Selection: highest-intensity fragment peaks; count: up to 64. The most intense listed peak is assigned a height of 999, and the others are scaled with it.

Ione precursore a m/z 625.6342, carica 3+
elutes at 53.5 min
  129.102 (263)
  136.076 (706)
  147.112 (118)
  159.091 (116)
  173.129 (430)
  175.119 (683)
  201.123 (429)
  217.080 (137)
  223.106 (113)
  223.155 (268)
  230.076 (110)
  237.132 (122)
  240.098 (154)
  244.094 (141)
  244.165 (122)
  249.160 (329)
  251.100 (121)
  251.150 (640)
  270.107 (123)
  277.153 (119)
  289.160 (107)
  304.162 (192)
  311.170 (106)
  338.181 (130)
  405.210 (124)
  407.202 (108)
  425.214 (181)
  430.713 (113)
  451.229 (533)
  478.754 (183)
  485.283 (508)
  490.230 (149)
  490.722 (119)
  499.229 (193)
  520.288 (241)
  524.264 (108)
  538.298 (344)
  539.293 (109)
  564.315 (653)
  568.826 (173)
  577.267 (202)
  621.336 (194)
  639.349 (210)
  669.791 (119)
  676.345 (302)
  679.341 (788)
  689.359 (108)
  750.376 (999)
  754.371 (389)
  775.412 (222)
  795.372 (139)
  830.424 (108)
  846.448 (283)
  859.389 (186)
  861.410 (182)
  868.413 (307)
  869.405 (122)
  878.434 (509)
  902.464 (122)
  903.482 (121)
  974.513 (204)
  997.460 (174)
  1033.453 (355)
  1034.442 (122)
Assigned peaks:
* 175.119 = y1 +R
* 304.162 = y2 +E
* 451.229 = y3 +F
* 564.315 = y4 +I
* 679.341 = y5 +D
* 750.376 = y6 +A
* 878.434 = y7 +Q
* 251.150 = b2 +HL
* 338.181 = b3 +S
* 425.214 = b4 +S
* 538.298 = b5 +L
* 639.349 = b6 +T
* 754.371 = b7 +D
* 868.413 = b8 +N
* 997.460 = b9 +E
* 499.229 = b9++
* 861.410 = y7-NH3
* 430.713 = y7-H2O++
* 407.202 = b4-H2O
* 520.288 = b5-H2O
* 621.336 = b6-H2O
* 311.170 = b6-H2O++
* 490.230 = b9-H2O++
* 490.722 = b9-NH3++
* 223.155 = a2
* 173.129 = LS-CO internal
* 201.123 = LS internal
* 217.080 = TD internal
* 230.076 = DN internal
* 244.094 = NE internal
ID: HLSSLTDNEQADIFER
Match confidence: very high, 99%
Modifications: none
Monoisotopic mass: 1873.8806 Da
Matched intensity: 60%
Bond coverage: 14 of 15
Protein's organism: Homo sapiens

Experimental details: Source organism: Homo sapiens. Experimental condition: strain: HEK293; material: cell lysate; extract: GFP-Trap affinity pull-down. The digest was prepared with trypsin. The measurements used Q Exactive HF-X as the mass spectrometer and HCD for fragmentation.